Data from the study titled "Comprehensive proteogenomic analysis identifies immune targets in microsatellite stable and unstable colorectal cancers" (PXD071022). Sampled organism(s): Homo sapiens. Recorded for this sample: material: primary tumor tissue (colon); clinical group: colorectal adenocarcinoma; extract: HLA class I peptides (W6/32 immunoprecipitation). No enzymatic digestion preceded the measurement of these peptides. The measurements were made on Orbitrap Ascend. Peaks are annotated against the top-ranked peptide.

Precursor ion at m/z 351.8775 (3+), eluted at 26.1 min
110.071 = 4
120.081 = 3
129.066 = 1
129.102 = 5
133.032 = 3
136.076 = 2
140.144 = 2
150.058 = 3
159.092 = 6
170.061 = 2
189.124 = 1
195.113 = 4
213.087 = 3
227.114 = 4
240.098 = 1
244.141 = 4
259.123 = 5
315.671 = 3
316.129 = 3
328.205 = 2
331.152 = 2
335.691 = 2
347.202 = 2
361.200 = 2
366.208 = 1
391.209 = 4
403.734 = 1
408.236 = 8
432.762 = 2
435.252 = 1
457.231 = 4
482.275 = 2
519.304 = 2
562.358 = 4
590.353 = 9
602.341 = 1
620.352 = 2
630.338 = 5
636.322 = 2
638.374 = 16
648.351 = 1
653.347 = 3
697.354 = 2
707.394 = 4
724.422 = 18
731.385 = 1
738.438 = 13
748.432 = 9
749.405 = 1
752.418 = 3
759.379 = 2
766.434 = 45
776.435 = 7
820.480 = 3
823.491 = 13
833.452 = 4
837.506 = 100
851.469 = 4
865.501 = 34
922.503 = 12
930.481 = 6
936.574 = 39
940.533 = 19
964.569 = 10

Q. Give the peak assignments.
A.
ion	m/z
y_2+	189.124
b_4+	482.275
b_5+	638.374
internal PRDRQ	653.347
a_6+	738.438
b_6-NH3+	749.405
internal PRDRQV	752.418
b_6+	766.434
a_7+	837.506
b_7+	865.501
a_8+	936.574
y_8+	940.533
b_8+	964.569

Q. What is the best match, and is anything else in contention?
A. LPRDRQVVA
Match confidence: 0.98

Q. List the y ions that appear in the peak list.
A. y2 and y8.

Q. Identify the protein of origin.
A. Probable E3 ubiquitin-protein ligase HERC1 (HERC1, Q15751), residues 736 to 744.